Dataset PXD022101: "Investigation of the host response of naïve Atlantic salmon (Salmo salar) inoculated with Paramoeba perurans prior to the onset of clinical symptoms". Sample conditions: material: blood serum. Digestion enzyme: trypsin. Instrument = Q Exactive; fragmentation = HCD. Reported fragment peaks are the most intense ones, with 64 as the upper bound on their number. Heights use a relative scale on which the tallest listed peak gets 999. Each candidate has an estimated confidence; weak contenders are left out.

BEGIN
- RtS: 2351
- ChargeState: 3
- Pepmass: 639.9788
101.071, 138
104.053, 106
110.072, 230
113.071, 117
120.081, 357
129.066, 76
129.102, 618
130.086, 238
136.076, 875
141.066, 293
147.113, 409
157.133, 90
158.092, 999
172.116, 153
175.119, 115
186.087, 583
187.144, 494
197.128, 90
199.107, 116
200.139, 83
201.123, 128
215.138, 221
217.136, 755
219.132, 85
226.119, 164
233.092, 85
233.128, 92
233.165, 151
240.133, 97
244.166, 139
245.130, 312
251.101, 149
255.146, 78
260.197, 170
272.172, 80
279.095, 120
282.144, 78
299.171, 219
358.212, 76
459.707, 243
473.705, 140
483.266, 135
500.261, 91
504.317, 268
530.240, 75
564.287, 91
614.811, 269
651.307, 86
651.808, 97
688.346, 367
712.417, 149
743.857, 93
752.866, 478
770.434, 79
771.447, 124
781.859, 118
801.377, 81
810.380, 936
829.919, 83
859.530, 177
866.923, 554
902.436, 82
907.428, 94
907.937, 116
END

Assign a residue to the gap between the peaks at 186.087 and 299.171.
That is a gap of 113.084, so it matches leucine or isoleucine (L/I) (residue mass 113.084).

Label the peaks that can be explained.
101.071 [Q immonium] | 120.081 [F immonium] | 158.092 [a2] | 175.119 [y1] | 186.087 [b2] | 255.146 [y2-NH3] | 272.172 [y2] | 282.144 [b3-NH3] | 299.171 [b3] | 483.266 [y4] | 500.261 [y8^2] | 564.287 [y9^2] | 614.811 [y10^2] | 688.346 [y11^2] | 743.857 [y12-H2O^2] | 752.866 [y12^2] | 801.377 [y13-H2O^2] | 810.380 [y13^2] | 866.923 [y14^2] | 902.436 [y15^2]

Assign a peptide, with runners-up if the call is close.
{"NALDEFTQWSSRPNPR": "confident"}

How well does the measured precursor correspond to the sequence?
The m/z calculates to 639.9783, so the error is +0.9 ppm.

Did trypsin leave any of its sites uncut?
Zero missed sites.